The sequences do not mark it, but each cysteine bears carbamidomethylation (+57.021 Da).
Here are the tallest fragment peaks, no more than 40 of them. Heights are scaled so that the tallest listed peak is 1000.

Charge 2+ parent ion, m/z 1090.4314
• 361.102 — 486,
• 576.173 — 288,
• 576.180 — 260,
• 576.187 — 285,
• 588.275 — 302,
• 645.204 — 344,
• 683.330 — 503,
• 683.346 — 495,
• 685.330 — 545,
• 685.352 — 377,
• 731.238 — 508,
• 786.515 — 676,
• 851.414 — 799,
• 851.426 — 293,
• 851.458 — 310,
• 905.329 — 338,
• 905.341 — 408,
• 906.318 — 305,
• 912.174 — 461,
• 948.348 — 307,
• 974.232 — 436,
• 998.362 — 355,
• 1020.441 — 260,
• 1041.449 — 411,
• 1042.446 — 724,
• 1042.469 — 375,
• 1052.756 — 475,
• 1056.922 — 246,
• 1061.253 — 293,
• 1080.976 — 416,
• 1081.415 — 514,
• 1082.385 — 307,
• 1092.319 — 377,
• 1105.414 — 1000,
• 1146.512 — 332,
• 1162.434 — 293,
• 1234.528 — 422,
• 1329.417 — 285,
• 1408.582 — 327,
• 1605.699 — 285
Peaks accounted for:
b5: 576.180
b6-H2O: 645.204
y6: 683.330
y8: 851.414
b8: 905.341
precursor-H3PO4^2: 1041.449
precursor-H2O^2: 1081.415
b10: 1105.414
b11: 1162.434
b12: 1329.417
Possible identities: {"SEDEDSLEEAGS(ph)PAPGPCPR": 0.90}
Mods: phosphorylation on S12
Calculated mass: 2178.8413 Da
Matched intensity: 29%
Cleavages seen: 6 of 19
From protein: Kelch domain-containing protein 4 (KLHDC4, Q8TBB5)
Neutral mass: 2178.848 Da

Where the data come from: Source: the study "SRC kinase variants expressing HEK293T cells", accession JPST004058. The origin of the sample is Homo sapiens. Digestion enzyme: trypsin.